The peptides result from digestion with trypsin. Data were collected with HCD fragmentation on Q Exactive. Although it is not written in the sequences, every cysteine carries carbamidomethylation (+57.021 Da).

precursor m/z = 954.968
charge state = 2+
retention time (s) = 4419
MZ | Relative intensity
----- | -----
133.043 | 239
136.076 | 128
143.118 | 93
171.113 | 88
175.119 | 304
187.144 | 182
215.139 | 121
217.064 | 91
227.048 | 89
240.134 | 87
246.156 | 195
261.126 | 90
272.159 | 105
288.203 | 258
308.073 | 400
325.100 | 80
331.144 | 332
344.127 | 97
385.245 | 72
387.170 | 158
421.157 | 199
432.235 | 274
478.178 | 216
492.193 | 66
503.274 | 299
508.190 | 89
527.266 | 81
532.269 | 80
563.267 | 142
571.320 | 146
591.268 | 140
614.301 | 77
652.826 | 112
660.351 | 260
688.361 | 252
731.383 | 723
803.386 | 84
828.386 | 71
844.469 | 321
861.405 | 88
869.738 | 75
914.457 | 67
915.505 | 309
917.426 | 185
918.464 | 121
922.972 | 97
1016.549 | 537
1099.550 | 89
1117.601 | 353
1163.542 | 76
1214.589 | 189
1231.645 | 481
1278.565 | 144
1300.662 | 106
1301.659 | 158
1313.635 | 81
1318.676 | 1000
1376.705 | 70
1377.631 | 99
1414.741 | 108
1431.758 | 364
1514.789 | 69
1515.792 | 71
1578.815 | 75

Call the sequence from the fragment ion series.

With a charge of 2+, the precursor at m/z 954.968 amounts to 1907.921 Da as a neutral molecule.

Take water plus a proton (19.018) as the start and read the y series from the C-terminus:
y1 175.119: +156.101 = R
y2 246.156: +71.037 = A
y3 432.235: +186.079 = W
y4 503.274: +71.039 = A
y6 731.383: +228.109 = tentatively D + L/I, or E + V, or M + P, order unknown
y7 844.469: +113.086 = L/I
y8 915.505: +71.036 = A
y9 1016.549: +101.044 = T
y10 1117.601: +101.052 = T
y11 1231.645: +114.044 = N
y12 1318.676: +87.031 = S
y13 1431.758: +113.082 = L/I
Remainder from the last y ion to MH+: 477.17 = residues not identified by this step

Take a proton (1.007) as the start and read the b series from the N-terminus:
b2 171.113: +170.106 = tentatively A + V, or G + L/I, order unknown
b3 331.144: +160.031 = C(+57.02)
b4 478.178: +147.034 = M(+15.99)
b5 591.268: +113.090 = L/I

Reading, N- to C-terminus: [gap 170.106]CM[Oxidation]LSNTTAL[gap 228.109]AWAR (unresolved stretches are given as masses). Mass does not tell L from I, so L stands for either.

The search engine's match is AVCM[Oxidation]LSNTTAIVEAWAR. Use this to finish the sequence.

AV weighs 170.106, for the gap of 170.106.
VE weighs 228.111, for the gap of 228.109.
Whole peptide: calculated 1907.923 Da, measured 1907.921.

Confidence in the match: 0.99
Labelled peaks:
  133.043 C(cam) immonium
  143.118 a2
  171.113 b2
  175.119 y1
  246.156 y2
  261.126 M[Oxidation]L internal
  308.073 CM[Oxidation] internal
  331.144 b3
  421.157 CM[Oxidation]L internal
  432.235 y3
  478.178 b4
  503.274 y4
  508.190 CM[Oxidation]LS internal
  527.266 b5-CH4SO
  563.267 a5
  591.268 b5
  614.301 y5-H2O
  731.383 y6
  844.469 y7
  861.405 y15-NH3 2+
  915.505 y8
  922.972 p-CH4SO 2+
  1016.549 y9
  1117.601 y10
  1231.645 y11
  1300.662 y12-H2O
  1301.659 y12-NH3
  1318.676 y12
  1414.741 y13-NH3
  1431.758 y13
  1514.789 y14-CH4SO
  1515.792 y14-CH4SO iso1
Probably mixed in: TLGLYGKDQQEAALVDM[Oxidation]VNDGVEDLR, 3+, precursor 955.81. Ions: b2 215.139, b3 272.159, y2 288.203, b4 385.245, y4 532.269, y6 688.361, y7 803.386, y10 1163.542, y11 1278.565, y12 1377.631